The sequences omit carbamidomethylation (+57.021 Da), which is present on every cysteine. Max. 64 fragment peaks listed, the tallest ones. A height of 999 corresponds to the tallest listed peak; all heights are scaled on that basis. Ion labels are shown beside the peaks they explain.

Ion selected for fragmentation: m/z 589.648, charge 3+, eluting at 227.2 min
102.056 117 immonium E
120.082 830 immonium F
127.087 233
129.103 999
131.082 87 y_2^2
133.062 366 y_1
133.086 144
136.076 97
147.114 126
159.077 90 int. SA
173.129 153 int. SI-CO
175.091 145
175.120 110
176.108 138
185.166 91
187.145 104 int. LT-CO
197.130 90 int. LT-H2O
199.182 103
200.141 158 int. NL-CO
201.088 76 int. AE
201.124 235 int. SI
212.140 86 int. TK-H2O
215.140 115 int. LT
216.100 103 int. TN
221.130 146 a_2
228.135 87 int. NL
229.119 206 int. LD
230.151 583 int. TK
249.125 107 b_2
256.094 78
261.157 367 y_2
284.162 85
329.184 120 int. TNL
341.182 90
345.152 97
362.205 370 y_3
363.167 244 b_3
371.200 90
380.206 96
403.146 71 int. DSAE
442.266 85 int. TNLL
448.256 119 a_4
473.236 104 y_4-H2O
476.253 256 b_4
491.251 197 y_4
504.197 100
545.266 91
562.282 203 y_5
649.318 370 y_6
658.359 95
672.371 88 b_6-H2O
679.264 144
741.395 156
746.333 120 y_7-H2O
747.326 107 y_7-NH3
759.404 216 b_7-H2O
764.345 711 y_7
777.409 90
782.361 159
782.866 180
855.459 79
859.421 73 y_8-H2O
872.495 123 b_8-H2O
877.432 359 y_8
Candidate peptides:
- FTNLLTSILDSAETKN (confidence 99%)
PTMs: none
Molecular formula: C77H127N19O28
Calculated monoisotopic mass: 1765.9098 Da
Intensity explained: 68%
Backbone bonds with an ion: 11 of 15
Source protein: Kynureninase (KYNU, Q16719)
Position in protein: 450-465
Residues whose order the peaks leave open: F1-T2, L5-I8

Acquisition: The sample was prepared from Homo sapiens. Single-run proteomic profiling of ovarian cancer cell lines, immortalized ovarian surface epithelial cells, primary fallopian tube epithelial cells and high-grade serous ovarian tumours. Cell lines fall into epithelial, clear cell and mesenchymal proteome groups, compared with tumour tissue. The sample: material: cell line; clinical group: cervical cancer; strain: ME180C13. Method used for fragmentation: HCD.